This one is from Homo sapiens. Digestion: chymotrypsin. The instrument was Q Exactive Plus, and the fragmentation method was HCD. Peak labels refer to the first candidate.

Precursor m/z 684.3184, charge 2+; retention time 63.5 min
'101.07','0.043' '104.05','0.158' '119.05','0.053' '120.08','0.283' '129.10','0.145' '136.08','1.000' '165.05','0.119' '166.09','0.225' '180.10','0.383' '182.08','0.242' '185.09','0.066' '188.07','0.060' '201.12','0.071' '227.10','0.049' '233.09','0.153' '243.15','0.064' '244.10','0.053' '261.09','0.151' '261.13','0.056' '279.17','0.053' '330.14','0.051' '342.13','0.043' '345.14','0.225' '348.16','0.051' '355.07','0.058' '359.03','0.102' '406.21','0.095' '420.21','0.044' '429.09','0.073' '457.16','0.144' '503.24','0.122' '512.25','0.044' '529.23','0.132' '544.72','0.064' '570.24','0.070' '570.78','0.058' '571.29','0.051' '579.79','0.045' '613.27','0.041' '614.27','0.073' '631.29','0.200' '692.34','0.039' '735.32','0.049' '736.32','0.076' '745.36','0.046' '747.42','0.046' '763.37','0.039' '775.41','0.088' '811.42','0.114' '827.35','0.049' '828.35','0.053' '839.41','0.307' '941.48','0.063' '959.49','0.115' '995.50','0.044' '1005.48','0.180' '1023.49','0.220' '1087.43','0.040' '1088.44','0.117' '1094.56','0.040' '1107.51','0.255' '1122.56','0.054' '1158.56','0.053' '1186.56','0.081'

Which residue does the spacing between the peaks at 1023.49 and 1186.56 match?
The spacing comes out at 163.07. That corresponds to tyrosine (Y), residue mass 163.06.

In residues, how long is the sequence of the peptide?
11 residues.

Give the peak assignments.
182.08 = y1 +Y, 345.14 = y2 +Y, 529.23 = y4 +PS, 1107.51 = y9, 261.13 = b2 +LM[Oxidation], 348.16 = b3 +S, 692.34 = b6 +TRS, 839.41 = b7 +F, 420.21 = b7(2+), 1023.49 = b9 +PS, 512.25 = b9(2+), 1186.56 = b10 +Y, 330.14 = b3-H2O, 775.41 = b7-CH4SO, 959.49 = b9-CH4SO, 1005.48 = b9-H2O, 503.24 = b9-H2O(2+), 1122.56 = b10-CH4SO, 811.42 = a7, 995.50 = a9, 1158.56 = a10, 185.09 = internal PS, 104.05 = M immonium, 120.08 = F immonium, 136.08 = Y immonium

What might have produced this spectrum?
LM[Oxidation]STRSFPSYY
Est. probability: 99%
Next best: none found

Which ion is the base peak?
The ion at m/z 136.08 is Y immonium, corresponding to the immonium ion of tyrosine.

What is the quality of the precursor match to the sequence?
A theoretical m/z of 684.3186 puts the error at -0.4 ppm.